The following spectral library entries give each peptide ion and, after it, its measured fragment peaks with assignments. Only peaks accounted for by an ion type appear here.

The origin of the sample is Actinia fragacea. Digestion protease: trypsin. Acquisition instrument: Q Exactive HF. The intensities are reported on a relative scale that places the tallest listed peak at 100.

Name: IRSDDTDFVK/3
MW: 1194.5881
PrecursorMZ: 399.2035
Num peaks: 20
120.081 79 imm. F
129.102 71 y1-H2O
130.086 55 y1-NH3
147.112 100 y1
203.066 10 SD internal
235.107 25 DF-CO internal
246.181 42 y2
253.165 28 b2-NH3
263.102 27 DF internal
270.192 16 b2
359.166 13 RSD internal
393.249 37 y3
472.250 39 b4
474.193 16 RSDD internal
508.276 43 y4
587.277 82 b5
609.323 14 y5
670.314 13 b6-H2O
785.341 13 b7-H2O
803.350 15 b7
Confidence: 99%

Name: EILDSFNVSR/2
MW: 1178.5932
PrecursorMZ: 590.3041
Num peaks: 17
102.055 11 a1
120.080 24 imm. F
175.118 16 y1
187.107 5 VS internal
201.123 10 LD-CO internal
215.138 100 a2
225.123 11 b2-H2O
229.117 18 LD internal
243.132 31 b2
262.149 13 y2
361.217 8 y3
475.259 18 y4
622.327 23 y5
709.357 76 y6
806.374 12 y7-H2O
824.385 83 y7
937.468 80 y8
Confidence: 99%

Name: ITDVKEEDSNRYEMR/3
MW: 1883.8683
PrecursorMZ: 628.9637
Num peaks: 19
175.118 18 y1
187.144 33 a2
215.138 21 b2
306.158 34 y2
312.154 15 b3-H2O
330.165 24 b3
478.222 46 y7++
519.241 24 y12+++
535.737 11 y8++
557.583 12 y13+++
591.267 69 y14+++
600.255 20 y9++
664.778 69 y10++
720.314 14 y11-NH3++
728.825 100 y11++
778.360 45 y12++
827.359 13 y13-NH3++
835.873 97 y13++
886.397 68 y14++
Confidence: 99%

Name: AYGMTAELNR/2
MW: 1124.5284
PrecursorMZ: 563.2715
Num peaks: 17
102.055 8 imm. E
104.053 10 imm. M
136.075 65 imm. Y
155.081 8 TA-H2O internal
173.092 6 TA internal
175.118 8 y1
207.112 78 a2
221.091 6 YG internal
235.107 24 b2
292.127 39 b3
402.244 11 y3
531.287 14 y4
602.322 32 y5
703.369 61 y6
834.410 15 y7
873.420 10 y8-H2O
891.431 100 y8
Confidence: 99%